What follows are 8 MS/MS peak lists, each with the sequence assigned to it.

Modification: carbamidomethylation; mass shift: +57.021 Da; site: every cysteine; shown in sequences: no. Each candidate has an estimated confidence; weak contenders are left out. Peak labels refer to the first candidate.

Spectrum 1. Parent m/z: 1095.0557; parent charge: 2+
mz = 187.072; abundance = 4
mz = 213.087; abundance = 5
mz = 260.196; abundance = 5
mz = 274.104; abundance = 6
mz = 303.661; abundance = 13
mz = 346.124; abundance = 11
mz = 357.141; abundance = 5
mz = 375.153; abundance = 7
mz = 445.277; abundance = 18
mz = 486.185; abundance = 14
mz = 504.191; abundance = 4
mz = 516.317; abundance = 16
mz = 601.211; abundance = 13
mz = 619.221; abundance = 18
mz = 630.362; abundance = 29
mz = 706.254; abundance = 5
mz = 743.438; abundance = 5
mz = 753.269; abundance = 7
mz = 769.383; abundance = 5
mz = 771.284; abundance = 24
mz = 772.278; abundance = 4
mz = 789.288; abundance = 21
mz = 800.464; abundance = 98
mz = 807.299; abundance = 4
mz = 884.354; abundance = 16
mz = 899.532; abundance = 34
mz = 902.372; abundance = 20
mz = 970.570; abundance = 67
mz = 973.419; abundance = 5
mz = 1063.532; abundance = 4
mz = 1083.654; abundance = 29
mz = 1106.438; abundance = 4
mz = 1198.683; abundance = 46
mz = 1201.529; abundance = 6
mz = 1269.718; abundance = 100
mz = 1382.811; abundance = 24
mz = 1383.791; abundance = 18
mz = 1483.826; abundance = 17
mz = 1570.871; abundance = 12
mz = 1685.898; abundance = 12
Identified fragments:
  187.072 GE internal
  260.196 y2
  274.104 b3
  346.124 TED internal
  357.141 b4-H2O
  375.153 b4
  445.277 y4
  486.185 b5-H2O
  504.191 b5
  516.317 y5
  601.211 b6-H2O
  619.221 b6
  630.362 y6
  706.254 b7
  743.438 y7
  789.288 b8-H2O
  800.464 y8
  807.299 b8
  899.532 y9
  902.372 b9-H2O
  970.570 y10
  973.419 b10-H2O
  1083.654 y11
  1106.438 b11
  1198.683 y12
  1201.529 b12-H2O
  1269.718 y13
  1382.811 y14
  1483.826 y15
  1570.871 y16
  1685.898 y17
Plausible peptides:
#1 SGETEDSTIADIAVGLNAGQIK	near certain, 99%
Mass error: +5.0 ppm | Bond coverage: 17 of 21 | Precursor neutral mass: 2188.097 Da | Stretches of unproven order: S1-E3, G19-Q20, I21-K22

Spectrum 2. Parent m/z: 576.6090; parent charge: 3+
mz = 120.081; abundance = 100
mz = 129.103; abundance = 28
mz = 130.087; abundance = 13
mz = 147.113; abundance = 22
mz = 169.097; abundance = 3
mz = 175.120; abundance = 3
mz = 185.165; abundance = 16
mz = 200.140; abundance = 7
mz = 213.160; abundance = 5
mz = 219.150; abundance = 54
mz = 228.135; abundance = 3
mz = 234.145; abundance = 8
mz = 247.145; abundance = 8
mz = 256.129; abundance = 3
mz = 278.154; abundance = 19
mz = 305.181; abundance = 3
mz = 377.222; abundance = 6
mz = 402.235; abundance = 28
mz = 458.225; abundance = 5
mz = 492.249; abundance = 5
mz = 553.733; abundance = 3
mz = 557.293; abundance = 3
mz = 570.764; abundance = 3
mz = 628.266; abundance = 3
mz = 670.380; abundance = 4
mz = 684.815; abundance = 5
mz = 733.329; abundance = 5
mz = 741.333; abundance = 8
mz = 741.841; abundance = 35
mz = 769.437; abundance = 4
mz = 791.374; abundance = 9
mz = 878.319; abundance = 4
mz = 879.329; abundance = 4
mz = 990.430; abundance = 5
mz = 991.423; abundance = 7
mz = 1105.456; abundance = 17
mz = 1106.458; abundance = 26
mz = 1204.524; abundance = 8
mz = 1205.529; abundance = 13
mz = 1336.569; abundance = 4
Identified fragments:
  120.081 immonium F
  129.103 y1-H2O
  130.087 y1-NH3
  147.113 y1
  200.140 NI-CO internal
  219.150 a2
  228.135 NI internal
  247.145 b2
  278.154 y2
  377.222 y3
  492.249 y4
  741.333 y12++
Plausible peptides:
#1 FVNIDRDNFDDVMK	very likely, 90%
Mass error: +3.9 ppm | Bond coverage: 5 of 13 | Precursor neutral mass: 1726.805 Da | Stretches of unproven order: F1-V2, N3-D10

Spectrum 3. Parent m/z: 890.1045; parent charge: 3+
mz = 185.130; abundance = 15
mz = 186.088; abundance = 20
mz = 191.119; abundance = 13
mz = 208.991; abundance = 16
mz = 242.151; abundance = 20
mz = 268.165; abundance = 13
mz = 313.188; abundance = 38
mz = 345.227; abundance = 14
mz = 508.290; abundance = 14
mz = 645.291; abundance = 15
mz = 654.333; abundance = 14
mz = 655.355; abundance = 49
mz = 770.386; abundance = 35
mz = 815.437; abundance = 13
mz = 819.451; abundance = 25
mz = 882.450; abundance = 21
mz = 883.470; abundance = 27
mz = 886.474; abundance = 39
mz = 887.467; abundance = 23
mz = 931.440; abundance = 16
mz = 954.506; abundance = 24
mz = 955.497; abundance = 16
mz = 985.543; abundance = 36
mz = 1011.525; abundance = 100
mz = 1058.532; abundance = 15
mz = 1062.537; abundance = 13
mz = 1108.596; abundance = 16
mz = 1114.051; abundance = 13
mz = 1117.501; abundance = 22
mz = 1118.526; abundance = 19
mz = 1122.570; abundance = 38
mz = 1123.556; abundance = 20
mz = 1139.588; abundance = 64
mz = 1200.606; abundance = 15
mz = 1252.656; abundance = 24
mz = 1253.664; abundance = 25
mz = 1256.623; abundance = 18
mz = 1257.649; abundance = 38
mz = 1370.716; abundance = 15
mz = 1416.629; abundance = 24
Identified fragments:
  185.130 AL internal
  186.088 NA internal
  191.119 a2
  242.151 QI internal
  345.227 y3
  508.290 y4
  654.333 b6
  655.355 y5
  770.386 y6
  883.470 y7
  931.440 b9
  954.506 y8
  1011.525 y9
  1117.501 b11
  1122.570 y10-NH3
  1139.588 y10
  1252.656 y11
  1253.664 y11 13C
  1416.629 b14
Plausible peptides:
#1 AFNALHGGYGENGQIQGALDFYGIR	near certain, 99%
Mass error: +3.2 ppm | Bond coverage: 12 of 24 | Precursor neutral mass: 2667.292 Da | Stretches of unproven order: A1-H6, G7-Y9, G10-E11, N12-Q14, G23-R25

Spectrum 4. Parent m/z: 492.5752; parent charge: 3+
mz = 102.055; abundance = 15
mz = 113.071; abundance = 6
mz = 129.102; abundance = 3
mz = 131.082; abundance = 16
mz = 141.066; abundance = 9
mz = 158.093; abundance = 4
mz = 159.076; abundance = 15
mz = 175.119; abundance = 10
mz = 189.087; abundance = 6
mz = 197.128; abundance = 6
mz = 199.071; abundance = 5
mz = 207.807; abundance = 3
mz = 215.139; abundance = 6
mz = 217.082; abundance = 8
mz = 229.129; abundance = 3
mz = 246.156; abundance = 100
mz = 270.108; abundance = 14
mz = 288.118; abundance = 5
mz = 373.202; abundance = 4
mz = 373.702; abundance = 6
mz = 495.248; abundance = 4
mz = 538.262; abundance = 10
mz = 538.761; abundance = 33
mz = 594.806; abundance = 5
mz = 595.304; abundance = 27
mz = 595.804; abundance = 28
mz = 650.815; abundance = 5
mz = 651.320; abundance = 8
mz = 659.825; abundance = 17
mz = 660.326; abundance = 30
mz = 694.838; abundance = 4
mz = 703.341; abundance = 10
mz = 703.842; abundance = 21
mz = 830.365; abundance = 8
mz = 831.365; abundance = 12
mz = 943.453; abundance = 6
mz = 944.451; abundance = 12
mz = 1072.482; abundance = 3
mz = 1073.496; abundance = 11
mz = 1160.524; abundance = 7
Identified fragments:
  102.055 immonium E
  131.082 a2
  141.066 b2-H2O
  158.093 y1-NH3
  159.076 b2
  175.119 y1
  229.129 y2-NH3
  246.156 y2
  270.108 b3-H2O
  288.118 b3
  373.202 y6++
  538.262 y9++
  594.806 y10++
  650.815 y11-NH3++
  651.320 y11-NH3++ 13C
Plausible peptides:
#1 ASEISQDRVEDAR	near certain, 99%
Mass error: +1.7 ppm | Bond coverage: 6 of 12 | Precursor neutral mass: 1474.704 Da | Stretches of unproven order: A1-S2, S5-D7, R8-D11

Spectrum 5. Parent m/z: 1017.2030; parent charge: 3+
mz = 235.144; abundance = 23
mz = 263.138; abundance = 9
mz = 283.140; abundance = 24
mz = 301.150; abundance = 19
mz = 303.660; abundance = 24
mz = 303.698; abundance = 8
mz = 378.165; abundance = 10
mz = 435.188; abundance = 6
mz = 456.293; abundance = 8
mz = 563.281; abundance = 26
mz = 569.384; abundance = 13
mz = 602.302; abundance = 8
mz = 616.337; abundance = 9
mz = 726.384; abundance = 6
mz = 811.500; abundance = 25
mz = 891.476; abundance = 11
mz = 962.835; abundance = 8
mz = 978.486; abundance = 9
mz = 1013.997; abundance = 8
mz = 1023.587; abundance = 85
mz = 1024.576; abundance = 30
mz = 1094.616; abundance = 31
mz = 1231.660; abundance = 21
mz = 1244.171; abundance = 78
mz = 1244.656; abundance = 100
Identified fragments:
  235.144 a2
  263.138 b2
  301.150 DGK internal
  378.165 b3
  435.188 b4
  456.293 y4
  563.281 b5
  569.384 y5
  616.337 y11++
  811.500 y7
  891.476 y25+++
  978.486 b18++
  1013.997 b19++
  1023.587 y9
  1094.616 y10
  1231.660 y11
  1244.171 y23++
Plausible peptides:
#1 YVDGKPDSIDTVVLSTQHAPDIELPALR	very likely, 90%
Mass error: +3.4 ppm | Bond coverage: 10 of 27 | Precursor neutral mass: 3048.587 Da | Stretches of unproven order: Y1-V2, P6-Q17, P20-D21, I22-E23, P25-R28

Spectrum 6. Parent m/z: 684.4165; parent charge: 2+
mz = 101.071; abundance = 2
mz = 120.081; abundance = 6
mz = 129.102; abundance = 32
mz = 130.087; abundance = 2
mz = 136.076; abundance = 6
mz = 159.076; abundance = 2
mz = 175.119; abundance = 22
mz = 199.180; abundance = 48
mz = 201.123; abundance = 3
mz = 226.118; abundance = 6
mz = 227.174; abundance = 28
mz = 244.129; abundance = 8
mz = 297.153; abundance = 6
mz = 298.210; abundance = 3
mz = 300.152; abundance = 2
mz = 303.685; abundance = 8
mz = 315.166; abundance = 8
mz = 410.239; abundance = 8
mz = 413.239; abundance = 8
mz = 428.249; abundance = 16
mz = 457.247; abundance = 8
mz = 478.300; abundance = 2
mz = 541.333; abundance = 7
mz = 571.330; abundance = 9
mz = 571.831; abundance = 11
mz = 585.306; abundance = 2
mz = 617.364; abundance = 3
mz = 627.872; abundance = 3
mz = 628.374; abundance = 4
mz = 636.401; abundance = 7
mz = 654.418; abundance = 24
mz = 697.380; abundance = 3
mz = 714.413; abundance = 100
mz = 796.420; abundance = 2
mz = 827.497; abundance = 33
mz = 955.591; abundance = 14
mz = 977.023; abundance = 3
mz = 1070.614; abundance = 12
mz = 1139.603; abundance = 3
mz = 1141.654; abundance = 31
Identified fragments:
  175.119 y1
  199.180 a2
  227.174 b2
  244.129 DK internal
  298.210 b3
  300.152 IAD internal
  315.166 ADK internal
  413.239 b4
  428.249 IADK internal
  478.300 y8++
  541.333 b5
  571.330 y10++
  571.831 y10++ 13C
  617.364 y5
  627.872 y11++
  628.374 y11++ 13C
  636.401 b6-H2O
  654.418 b6
  697.380 y6-NH3
  714.413 y6
  827.497 y7
  955.591 y8
  1070.614 y9
  1141.654 y10
Plausible peptides:
#1 LIADKLPLTLDR	near certain, 99%
Mass error: +0.0 ppm | Bond coverage: 8 of 11 | Precursor neutral mass: 1366.818 Da | Stretches of unproven order: L8-D11

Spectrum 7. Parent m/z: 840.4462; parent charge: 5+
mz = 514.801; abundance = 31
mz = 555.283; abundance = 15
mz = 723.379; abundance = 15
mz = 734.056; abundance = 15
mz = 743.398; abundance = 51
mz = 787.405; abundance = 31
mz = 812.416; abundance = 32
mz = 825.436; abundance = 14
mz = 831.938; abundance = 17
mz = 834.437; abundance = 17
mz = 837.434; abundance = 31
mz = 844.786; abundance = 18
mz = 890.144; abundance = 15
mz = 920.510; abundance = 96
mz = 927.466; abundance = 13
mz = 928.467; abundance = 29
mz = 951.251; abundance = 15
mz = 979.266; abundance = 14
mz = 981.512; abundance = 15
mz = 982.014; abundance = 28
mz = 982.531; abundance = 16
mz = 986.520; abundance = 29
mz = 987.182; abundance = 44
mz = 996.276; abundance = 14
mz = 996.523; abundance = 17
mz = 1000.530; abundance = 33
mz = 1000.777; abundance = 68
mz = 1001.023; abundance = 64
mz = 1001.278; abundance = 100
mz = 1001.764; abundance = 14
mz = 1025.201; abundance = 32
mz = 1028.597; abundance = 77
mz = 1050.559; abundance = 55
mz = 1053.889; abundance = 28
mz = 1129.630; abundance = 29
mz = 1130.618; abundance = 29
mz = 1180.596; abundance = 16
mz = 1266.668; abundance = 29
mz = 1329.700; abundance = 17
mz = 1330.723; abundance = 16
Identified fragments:
  514.801 y9++
  555.283 b11-NH3++
  743.398 b21+++
  812.416 b8
  825.436 b16-H2O++
  834.437 b16++
  890.144 y24+++
  920.510 y17++
  982.014 b19++
  987.182 y27+++
  1028.597 y9
  1050.559 b20++
  1053.889 y29+++
  1129.630 y10
  1329.700 y12
Plausible peptides:
#1 AQAQGDKLNLSLGFSHPVVHQMPEGVKAETPTQTEIVIK	very likely, 90%
Mass error: +1.3 ppm | Bond coverage: 12 of 38 | Precursor neutral mass: 4197.195 Da | Stretches of unproven order: A1-L8, N9-L10, S11-L12, G13-S15, P17-V19, P23-K27, A28-E29, P31-K39

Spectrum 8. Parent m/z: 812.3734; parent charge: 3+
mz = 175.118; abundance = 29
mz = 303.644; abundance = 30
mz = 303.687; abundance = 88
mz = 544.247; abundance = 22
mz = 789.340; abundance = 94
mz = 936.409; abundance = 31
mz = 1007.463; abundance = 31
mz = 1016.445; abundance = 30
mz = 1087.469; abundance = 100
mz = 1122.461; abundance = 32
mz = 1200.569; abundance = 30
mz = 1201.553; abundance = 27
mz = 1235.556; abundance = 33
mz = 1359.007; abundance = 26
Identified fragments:
  175.118 y1
  544.247 b9++
  789.340 y7
  936.409 y8
  1007.463 y9
  1016.445 b8
  1087.469 b9
  1122.461 y10
  1200.569 b10
  1235.556 y11
Plausible peptides:
#1 RWQDDLSDALLDAFGEEQGNR	very likely, 90%
Mass error: -6.8 ppm | Bond coverage: 8 of 20 | Precursor neutral mass: 2434.098 Da | Stretches of unproven order: R1-D8, G15-N20

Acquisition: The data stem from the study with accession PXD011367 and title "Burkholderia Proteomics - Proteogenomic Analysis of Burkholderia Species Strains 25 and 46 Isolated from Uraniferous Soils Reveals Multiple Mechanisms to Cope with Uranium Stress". Sample species: Burkholderia sp. H5.7(2011). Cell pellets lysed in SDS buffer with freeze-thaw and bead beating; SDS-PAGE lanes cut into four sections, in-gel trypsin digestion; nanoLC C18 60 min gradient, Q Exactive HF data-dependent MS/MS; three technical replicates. Recorded for this sample: strain: SRS-46; genome: SAMN08567954; material: cells; treatment: uranyl nitrate; dose: 1000 µM uranium; time: 1 day; medium: 4 M medium with 0.04% yeast extract. Enzyme: trypsin.